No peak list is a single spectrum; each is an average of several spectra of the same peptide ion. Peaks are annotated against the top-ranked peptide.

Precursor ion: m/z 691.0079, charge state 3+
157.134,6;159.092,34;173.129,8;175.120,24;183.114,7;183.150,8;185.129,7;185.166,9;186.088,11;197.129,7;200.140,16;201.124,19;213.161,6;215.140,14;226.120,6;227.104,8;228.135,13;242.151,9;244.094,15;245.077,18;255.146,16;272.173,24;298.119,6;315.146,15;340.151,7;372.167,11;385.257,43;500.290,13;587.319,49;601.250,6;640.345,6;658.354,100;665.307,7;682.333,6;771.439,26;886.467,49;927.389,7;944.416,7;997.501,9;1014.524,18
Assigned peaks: internal-IA-28 (157.134); imm(W) (159.092); internal-SI-28 (173.129); y1 (175.120); internal-SI-18 (183.114); internal-IA (185.129); b2 (186.088); internal-SI (201.124); internal-LQ (242.151); internal-QD (244.094); internal-DE (245.077); y2-17 (255.146); y2 (272.173); internal-WQ (315.146); b3 (372.167); y3 (385.257); y4 (500.290); y5 (587.319); y6-18 (640.345); y6 (658.354); b6-18 (682.333); y7 (771.439); y8 (886.467); b8-17 (927.389); b8 (944.416); y9-17 (997.501); y9 (1014.524)
Top candidate: ANWQSIDELQDIASDLPR
Est. probability: 99%
Calculated monoisotopic mass: 2070.0018 Da
Matched intensity: 83%
From protein: Protein YecM (yecM, P52007)
Residues: 2-19
Taxon: Escherichia coli
Order taken from the database: A1-N2, Q4-E8

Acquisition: Organism(s): Escherichia coli. Fragmentation mode: HCD.